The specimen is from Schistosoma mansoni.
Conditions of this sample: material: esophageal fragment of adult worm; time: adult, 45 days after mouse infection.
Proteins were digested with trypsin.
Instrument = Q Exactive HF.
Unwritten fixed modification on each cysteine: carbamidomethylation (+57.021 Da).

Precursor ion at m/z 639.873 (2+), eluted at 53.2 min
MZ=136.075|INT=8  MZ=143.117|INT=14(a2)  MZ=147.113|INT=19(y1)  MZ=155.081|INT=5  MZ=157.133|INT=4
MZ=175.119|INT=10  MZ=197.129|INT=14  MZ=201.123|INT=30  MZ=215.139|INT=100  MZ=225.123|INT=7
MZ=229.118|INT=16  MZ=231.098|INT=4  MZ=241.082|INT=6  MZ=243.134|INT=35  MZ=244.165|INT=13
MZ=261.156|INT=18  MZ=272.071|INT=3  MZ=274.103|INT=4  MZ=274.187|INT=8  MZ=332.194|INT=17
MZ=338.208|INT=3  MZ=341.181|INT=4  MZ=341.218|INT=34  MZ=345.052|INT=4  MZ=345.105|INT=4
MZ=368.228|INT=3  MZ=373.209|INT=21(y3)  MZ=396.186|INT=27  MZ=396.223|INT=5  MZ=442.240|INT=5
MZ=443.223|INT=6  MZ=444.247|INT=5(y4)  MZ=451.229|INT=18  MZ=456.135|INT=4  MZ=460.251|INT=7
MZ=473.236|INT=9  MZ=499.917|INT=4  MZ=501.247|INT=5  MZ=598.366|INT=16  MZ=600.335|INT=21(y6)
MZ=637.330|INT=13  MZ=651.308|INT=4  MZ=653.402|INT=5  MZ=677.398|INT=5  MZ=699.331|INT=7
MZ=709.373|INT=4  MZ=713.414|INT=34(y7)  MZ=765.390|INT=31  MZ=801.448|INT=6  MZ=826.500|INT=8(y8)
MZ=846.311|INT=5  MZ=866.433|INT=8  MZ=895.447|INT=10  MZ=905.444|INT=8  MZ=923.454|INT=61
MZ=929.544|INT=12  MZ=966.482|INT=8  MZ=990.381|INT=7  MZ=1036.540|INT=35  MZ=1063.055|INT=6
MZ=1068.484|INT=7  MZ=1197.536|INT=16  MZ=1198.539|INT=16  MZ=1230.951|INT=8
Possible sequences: {"GLGPQILGVAPEK": 0.90}
Modified residues: none; Molecular formula: C58H99N15O17; Intensity explained: 14%; From protein: Putative mitochondrial solute carrier (A0A3Q0KMM7); Residues the ladder does not order: G1-Q5, G8-V9, P11-E12